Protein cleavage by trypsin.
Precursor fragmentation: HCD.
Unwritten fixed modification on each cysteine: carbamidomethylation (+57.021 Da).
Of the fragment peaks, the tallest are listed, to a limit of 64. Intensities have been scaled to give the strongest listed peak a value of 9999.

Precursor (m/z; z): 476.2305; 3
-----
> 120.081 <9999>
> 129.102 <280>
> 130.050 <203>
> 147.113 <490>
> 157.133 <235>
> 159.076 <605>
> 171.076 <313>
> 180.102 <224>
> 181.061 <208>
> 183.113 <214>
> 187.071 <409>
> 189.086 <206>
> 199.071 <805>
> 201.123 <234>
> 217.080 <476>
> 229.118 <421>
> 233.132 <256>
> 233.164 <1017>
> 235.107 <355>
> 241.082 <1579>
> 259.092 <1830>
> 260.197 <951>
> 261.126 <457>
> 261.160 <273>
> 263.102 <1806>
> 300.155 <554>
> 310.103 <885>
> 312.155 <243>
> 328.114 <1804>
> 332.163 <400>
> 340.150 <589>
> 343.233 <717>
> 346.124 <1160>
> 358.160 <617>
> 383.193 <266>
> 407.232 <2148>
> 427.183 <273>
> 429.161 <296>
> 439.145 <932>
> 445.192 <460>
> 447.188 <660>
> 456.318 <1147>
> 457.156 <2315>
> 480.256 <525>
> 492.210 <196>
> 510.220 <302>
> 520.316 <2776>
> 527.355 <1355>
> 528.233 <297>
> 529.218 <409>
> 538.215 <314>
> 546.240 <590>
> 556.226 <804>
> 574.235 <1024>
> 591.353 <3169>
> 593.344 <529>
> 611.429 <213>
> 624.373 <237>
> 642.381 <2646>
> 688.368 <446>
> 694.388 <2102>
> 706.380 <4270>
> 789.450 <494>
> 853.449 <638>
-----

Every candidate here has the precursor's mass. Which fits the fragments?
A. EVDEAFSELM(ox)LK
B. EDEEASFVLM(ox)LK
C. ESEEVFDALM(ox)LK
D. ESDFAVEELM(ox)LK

C.

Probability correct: 0.99
Peaks accounted for: [(120.081, "immonium F"), (706.380, "y6"), (591.353, "y5"), (520.316, "y4"), (642.381, "y6-CH4SO"), (457.156, "b4-H2O"), (407.232, "y3"), (259.092, "internal-EE"), (263.102, "internal-FD"), (328.114, "b3-H2O"), (241.082, "internal-EE-H2O"), (527.355, "y5-CH4SO"), (346.124, "b3"), (456.318, "y4-CH4SO"), (574.235, "b5"), (260.197, "y2"), (199.071, "b2-H2O"), (556.226, "b5-H2O"), (343.233, "y3-CH4SO"), (447.188, "internal-DALM(ox)"), (853.449, "y7"), (358.160, "internal-EEV"), (159.076, "internal-DA-CO"), (546.240, "a5"), (340.150, "internal-EEV-H2O"), (300.155, "internal-DAL"), (789.450, "y7-CH4SO"), (147.113, "y1"), (217.080, "b2"), (445.192, "internal-SEEV"), (261.126, "internal-LM(ox)"), (688.368, "y6-H2O"), (229.118, "internal-EV"), (187.071, "internal-DA"), (332.163, "internal-ALM(ox)"), (235.107, "internal-FD-CO"), (129.102, "y1-H2O"), (233.132, "internal-LM(ox)-CO"), (201.123, "internal-EV-CO"), (189.086, "a2")]